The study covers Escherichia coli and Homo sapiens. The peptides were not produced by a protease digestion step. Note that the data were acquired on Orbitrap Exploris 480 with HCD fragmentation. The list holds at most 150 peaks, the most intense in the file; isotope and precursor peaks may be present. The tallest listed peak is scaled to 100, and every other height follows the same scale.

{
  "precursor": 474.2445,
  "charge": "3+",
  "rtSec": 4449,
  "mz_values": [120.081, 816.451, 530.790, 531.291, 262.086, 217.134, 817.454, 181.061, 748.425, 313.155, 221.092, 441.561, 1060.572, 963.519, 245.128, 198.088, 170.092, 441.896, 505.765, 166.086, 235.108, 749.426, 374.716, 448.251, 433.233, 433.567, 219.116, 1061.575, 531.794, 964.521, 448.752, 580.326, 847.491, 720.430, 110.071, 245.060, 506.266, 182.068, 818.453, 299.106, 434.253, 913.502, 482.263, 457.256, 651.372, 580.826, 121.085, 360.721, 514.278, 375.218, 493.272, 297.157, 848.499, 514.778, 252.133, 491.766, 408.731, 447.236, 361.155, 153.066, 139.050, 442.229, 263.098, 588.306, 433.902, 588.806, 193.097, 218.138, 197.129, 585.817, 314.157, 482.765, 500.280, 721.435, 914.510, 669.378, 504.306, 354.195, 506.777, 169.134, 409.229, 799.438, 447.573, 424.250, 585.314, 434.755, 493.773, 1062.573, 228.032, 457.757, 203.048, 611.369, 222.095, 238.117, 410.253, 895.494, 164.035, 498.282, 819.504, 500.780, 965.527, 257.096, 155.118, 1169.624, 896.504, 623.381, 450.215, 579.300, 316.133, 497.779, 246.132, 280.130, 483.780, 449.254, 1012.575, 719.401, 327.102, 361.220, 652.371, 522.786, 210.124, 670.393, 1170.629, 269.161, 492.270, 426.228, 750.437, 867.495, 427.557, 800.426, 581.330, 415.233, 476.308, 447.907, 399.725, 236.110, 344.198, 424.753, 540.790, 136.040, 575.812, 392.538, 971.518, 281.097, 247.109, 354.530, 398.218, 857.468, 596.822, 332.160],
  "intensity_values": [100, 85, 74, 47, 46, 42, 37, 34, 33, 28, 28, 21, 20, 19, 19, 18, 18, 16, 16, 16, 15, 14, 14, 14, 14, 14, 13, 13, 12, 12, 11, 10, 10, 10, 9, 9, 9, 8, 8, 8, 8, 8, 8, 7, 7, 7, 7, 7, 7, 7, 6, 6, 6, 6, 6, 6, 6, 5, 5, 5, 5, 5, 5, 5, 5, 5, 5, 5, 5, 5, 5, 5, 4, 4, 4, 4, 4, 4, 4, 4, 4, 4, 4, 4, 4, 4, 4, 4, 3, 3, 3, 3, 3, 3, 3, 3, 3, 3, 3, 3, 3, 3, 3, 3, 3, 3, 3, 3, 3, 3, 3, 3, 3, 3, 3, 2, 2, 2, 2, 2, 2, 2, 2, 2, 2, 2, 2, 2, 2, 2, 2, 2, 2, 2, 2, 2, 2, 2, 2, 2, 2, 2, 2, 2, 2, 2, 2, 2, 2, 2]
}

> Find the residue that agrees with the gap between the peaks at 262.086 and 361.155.
The gap equals 99.069 and corresponds to valine (V), which has a residue mass of 99.068.

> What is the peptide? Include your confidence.
NM[+15.9949]VPFPRLHFF
Confidence: confident

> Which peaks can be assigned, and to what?
166.086 -> y1 | 313.155 -> y2 | 450.215 -> y3 | 719.401 -> y5 | 816.451 -> y6 | 408.731 -> y6 2+ | 963.519 -> y7 | 482.263 -> y7 2+ | 1060.572 -> y8 | 530.790 -> y8 2+ | 354.195 -> y8 3+ | 580.326 -> y9 2+ | 262.086 -> b2 | 361.155 -> b3 | 971.518 -> b8 | 198.088 -> b2-CH4SO | 245.060 -> b2-NH3 | 297.157 -> b3-CH4SO | 169.134 -> internal VP-CO | 197.129 -> internal VP | 217.134 -> internal PF-CO | 219.116 -> internal M[+15.9949]V-CO | 245.128 -> internal PF | 247.109 -> internal M[+15.9949]V | 344.198 -> internal VPF | 398.218 -> internal LHF | 498.282 -> internal PFPR | 504.306 -> internal PRLH | 611.369 -> internal PFPRL | 651.372 -> internal PRLHF | 748.425 -> internal PFPRLH | 110.071 -> H immonium | 120.081 -> F immonium | 121.085 -> F immonium isotope | 218.138 -> internal PF-CO isotope | 246.132 -> internal PF isotope | 314.157 -> y2 isotope | 354.530 -> y8 3+ isotope | 409.229 -> y6 2+ isotope | 482.765 -> y7 2+ isotope | 531.291 -> y8 2+ isotope | 531.794 -> y8 2+ 2nd isotope | 580.826 -> y9 2+ isotope | 581.330 -> y9 2+ 2nd isotope | 652.371 -> internal PRLHF isotope | 749.426 -> internal PFPRLH isotope | 817.454 -> y6 isotope | 818.453 -> y6 2nd isotope | 964.521 -> y7 isotope | 965.527 -> y7 2nd isotope | 1061.575 -> y8 isotope | 1062.573 -> y8 2nd isotope